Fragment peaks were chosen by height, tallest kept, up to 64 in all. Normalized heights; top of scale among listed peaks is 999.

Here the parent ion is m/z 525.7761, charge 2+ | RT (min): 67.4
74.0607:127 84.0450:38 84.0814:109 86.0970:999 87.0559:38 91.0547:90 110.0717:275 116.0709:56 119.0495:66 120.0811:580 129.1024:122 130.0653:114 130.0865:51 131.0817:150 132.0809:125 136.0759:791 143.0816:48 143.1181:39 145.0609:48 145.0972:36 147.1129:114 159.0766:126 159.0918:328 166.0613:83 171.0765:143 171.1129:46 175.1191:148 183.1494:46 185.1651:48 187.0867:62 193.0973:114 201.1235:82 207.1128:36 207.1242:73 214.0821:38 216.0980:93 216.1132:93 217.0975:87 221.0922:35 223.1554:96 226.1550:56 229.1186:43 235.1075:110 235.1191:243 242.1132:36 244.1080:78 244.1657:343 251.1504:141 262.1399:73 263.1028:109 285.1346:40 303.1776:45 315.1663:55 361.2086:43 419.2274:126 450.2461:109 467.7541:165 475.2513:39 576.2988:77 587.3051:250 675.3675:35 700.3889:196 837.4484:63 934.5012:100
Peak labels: 147.1129 y1 +K, 262.1399 y2 +D, 361.2086 y3 +V, 675.3675 y6 +VTN, 263.1028 b2 +FD, 475.2513 b4 +LV, 576.2988 b5 +T, 129.1024 y1-H2O, 130.0865 y1-NH3, 235.1075 a2, 315.1663 internal-VTN, 74.0607 T immonium, 84.0814 K-NH3 immonium, 86.0970 L/I immonium, 87.0559 N immonium, 120.0811 F immonium
Top candidate: FDLVTNVDK
Assignment confidence: near certain, 99%
Modifications: none; Share of listed intensity explained: 32%; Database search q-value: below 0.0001; Precursor neutral mass: 1049.538 Da

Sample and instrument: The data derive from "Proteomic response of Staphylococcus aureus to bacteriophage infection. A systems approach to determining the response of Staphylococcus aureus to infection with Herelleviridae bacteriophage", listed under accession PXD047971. The sample analysed here came from Staphylococcus aureus. Digestion enzyme: trypsin. The mass spectrometer used for acquisition was Q Exactive HF.